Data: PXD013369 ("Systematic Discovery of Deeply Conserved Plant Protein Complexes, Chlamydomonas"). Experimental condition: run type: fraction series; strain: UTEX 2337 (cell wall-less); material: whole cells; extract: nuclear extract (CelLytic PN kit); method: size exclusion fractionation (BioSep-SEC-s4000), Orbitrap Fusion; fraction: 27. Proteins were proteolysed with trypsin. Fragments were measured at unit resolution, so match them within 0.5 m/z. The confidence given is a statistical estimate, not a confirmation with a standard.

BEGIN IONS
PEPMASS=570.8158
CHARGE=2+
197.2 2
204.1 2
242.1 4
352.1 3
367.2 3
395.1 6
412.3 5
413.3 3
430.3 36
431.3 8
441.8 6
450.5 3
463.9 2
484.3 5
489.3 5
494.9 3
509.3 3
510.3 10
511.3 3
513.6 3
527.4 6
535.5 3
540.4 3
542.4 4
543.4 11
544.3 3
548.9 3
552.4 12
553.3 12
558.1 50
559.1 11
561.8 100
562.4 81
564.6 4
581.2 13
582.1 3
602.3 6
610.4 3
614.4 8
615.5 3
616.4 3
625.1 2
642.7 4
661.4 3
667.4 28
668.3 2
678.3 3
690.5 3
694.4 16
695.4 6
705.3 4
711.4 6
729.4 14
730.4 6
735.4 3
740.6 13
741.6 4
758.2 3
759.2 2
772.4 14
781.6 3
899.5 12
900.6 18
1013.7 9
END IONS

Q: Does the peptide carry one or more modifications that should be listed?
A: No modifications to list.

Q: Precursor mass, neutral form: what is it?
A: (m/z − 1.00728) × 2 = 1139.617 Da.

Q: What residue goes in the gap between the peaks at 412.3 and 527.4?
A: Subtraction gives 115.1, which matches the residue mass of aspartate (D) (115.0).

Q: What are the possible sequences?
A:
1) QLGLDALPEGK: 0.99

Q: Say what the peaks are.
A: 561.8 (prec-H2O++), 430.3 (y4), 694.4 (b7-NH3), 729.4 (y7), 581.2 (b6-NH3), 899.5 (y9), 543.4 (y5), 510.3 (b5-NH3), 431.3 (y4 13C), 614.4 (y6), 695.4 (b7-NH3 13C), 730.4 (y7 13C), 527.4 (b5), 412.3 (b4), 582.1 (b6-NH3 13C), 544.3 (y5 13C), 615.5 (y6 13C), 511.3 (b5-NH3 13C), 509.3 (b5-H2O), 204.1 (y2)

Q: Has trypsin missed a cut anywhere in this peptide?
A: No missed cleavages.

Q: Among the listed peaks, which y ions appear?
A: y2, y4, y5, y6, y7 and y9.

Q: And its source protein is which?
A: Signal recognition particle 19 kDa protein (CHLRE_02g095070v5, A0A2K3E1M9), residues 47 to 57.

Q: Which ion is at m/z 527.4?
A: At m/z 527.4: b5, corresponding to the first 5 residues (QLGLD), charge 1+.